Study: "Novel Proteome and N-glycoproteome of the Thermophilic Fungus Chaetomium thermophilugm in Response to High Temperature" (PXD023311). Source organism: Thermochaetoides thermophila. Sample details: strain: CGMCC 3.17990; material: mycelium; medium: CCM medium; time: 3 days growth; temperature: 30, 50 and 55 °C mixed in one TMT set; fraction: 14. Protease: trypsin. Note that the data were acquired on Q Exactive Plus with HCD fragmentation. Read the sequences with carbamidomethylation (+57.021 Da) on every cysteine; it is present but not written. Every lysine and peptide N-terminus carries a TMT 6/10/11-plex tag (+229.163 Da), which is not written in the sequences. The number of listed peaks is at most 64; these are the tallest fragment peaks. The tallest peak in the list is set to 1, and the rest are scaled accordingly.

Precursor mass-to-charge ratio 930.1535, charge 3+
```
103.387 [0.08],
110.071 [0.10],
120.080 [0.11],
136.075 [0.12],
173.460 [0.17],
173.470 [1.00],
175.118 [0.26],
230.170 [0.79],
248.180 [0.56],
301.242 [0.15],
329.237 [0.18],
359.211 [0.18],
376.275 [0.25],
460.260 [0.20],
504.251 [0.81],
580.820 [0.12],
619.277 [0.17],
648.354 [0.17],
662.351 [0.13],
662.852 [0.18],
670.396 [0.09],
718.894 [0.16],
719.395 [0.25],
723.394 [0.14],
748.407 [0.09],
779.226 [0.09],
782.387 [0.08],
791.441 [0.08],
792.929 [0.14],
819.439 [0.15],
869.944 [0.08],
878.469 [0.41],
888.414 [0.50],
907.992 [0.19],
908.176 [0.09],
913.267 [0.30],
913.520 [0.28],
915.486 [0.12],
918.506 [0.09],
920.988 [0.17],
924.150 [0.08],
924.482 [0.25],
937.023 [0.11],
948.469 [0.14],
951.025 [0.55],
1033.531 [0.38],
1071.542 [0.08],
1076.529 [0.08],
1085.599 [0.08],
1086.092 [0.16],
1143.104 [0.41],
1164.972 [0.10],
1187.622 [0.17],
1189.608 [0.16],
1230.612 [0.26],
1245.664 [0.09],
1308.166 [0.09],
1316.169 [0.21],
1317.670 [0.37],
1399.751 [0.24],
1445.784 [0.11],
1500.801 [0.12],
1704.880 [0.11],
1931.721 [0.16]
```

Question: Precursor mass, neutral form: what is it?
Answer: From (m/z − 1.00728) × 3 we get 2787.439 Da.

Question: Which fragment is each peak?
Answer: y1+ +R (175.12), y5+ (504.25), y6+ +N(deam) (619.28), y9+ +PTA (888.41), y10+ +K (1245.66), y12+ +SI (1445.78), y12++ (723.39), y14++ +YF (878.47), y18++ (1071.54), y22++ (1230.61), b1+ +V (329.24), b6+ (748.41), b7+ +A (819.44), b8+ +V (918.51), b9+ +D (1033.53), b14++ (951.03), b17++ +PTA (1085.60), b18++ +N(deam) (1143.10), y14-NH3++ (869.94), a1+ (301.24), a7+ (791.44), precursor-H2O+++ (924.15), precursor-NH3+++ (924.48), Imm-F (120.08), Imm-Y (136.08), cleaved tag (230.17), b17++ iso1 (1086.09)

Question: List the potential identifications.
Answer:
1) VSSGSTAVDYFSIKPTAN(deam)GGQSR (secure, 99%)